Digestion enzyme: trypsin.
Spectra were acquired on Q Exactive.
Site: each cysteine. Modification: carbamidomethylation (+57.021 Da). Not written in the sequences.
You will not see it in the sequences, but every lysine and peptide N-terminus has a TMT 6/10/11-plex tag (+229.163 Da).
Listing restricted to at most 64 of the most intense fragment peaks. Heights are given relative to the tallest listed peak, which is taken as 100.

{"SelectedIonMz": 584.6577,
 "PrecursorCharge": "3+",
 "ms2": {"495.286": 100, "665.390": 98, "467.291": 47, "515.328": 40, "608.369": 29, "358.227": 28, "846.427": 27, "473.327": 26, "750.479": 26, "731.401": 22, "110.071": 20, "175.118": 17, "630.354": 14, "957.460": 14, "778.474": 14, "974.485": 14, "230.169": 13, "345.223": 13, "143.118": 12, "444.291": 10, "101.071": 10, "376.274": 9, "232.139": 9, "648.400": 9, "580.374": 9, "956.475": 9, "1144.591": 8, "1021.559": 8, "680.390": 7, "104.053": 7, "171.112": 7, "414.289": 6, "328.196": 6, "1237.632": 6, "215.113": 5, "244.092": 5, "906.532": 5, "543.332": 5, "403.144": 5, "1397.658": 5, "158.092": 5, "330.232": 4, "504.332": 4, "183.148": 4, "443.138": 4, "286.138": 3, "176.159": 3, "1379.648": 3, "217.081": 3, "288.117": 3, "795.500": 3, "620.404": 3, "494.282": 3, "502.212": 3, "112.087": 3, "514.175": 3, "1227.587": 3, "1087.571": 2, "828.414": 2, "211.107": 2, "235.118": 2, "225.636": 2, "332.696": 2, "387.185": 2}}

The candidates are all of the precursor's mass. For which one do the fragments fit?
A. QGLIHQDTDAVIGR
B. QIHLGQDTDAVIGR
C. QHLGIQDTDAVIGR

QHLGIQDTDAVIGR, labeled C. How many b and y ions match? 14 for A, 16 for B and 19 for C.

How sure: 99%
Fragment matches:
495.286	b(2)
665.390	b(4)
467.291	a(2)
515.328	y(5)
608.369	b(3)
358.227	b(1)
846.427	y(8)
750.479	a(5)
731.401	y(7)
110.071	imm(H)
175.118	y(1)
630.354	y(6)
957.460	y(9)-NH3
778.474	b(5)
974.485	y(9)
230.169	intact tag
345.223	y(3)
143.118	internal LG-CO
444.291	y(4)
101.071	imm(Q)
232.139	y(2)
580.374	a(3)
956.475	y(9)-H2O
1144.591	y(11)
1021.559	b(7)
171.112	internal LG
328.196	y(3)-NH3
1237.632	b(9)
215.113	y(2)-NH3
244.092	internal QD
906.532	b(6)
403.144	internal DTDA
158.092	y(1)-NH3
330.232	a(1)
286.138	internal DAV
217.081	internal DT
288.117	internal TDA
112.087	imm(R-NH3)
1087.571	y(10)
828.414	y(8)-H2O
387.185	internal TDAV